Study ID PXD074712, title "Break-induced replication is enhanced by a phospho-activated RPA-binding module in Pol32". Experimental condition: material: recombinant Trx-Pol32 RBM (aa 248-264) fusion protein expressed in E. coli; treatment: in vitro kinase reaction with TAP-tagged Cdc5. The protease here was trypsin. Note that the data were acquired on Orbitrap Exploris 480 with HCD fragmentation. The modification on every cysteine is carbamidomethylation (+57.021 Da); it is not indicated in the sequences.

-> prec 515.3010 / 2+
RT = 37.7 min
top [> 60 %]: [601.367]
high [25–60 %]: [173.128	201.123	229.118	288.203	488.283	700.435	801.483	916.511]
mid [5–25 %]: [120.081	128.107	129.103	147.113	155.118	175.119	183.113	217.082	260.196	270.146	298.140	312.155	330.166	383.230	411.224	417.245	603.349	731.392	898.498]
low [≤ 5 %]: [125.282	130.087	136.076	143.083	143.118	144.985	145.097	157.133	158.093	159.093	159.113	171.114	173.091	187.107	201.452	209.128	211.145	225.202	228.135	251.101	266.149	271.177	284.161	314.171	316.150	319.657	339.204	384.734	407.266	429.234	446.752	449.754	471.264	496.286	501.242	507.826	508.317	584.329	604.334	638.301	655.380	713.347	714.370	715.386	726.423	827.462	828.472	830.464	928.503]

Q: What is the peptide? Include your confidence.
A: IDTVLAELR, probability 0.99

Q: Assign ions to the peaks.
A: y1-NH3 (158.093) | y1 (175.119) | a2 (201.123) | int(DT) (217.082) | b2 (229.118) | y2-NH3 (271.177) | y2 (288.203) | int(DTV-H2O) (298.140) | b3-H2O (312.155) | int(LAE) (314.171) | int(DTV) (316.150) | b3 (330.166) | b4-H2O (411.224) | y3 (417.245) | b4 (429.234) | y8-H2O++ (449.754) | y4 (488.283) | y5 (601.367) | y6 (700.435) | y7 (801.483) | y8-H2O (898.498) | y8 (916.511)

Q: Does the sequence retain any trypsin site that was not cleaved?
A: Count: 0.

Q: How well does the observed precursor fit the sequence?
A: The m/z should be 515.3006 in theory, so the error is +0.8 ppm.